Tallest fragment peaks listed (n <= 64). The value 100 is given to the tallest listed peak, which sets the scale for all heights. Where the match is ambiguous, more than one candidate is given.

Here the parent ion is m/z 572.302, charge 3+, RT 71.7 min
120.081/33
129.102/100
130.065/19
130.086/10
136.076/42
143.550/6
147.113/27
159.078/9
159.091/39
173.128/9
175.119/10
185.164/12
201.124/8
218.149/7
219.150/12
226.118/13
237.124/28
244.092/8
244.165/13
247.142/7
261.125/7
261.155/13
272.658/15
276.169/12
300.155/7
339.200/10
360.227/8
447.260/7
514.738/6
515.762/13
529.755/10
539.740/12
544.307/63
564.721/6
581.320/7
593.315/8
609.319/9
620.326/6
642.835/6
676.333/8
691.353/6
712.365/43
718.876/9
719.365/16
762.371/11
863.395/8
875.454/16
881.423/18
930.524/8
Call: ASDVKHSFWIPSVGGK
Est. probability: 90%
Other candidates: none in contention
Mods: none
Chemical formula: C79H119N21O22
Intensity explained: 46%
Bonds covered: 7 of 15
Source protein: Cytochrome c oxidase subunit 2 (BATR1942_05220, A0ABM5LVZ4)
Location: 171-186
Order not shown by the fragments: A1-S2, D3-W9
Interpreted peaks: immonium F 120.081; y1-H2O 129.102; y1-NH3 130.086; y1 147.113; b2 159.078; immonium W 159.091; y3 261.155; y6^2+ 272.658; y4 360.227; y5 447.260; b9^2+ 529.755; y6 544.307; b13-H2O^2+ 718.876; b13-NH3^2+ 719.365

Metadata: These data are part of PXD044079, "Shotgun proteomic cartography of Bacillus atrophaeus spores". Species of origin: Bacillus atrophaeus ATCC 9372. Recorded for this sample: strain: ATCC 9372; material: spores; extract: SDS-PAGE single band, trypsin digest. The peptides come from proteins digested with trypsin. Acquisition was done on Q Exactive HF.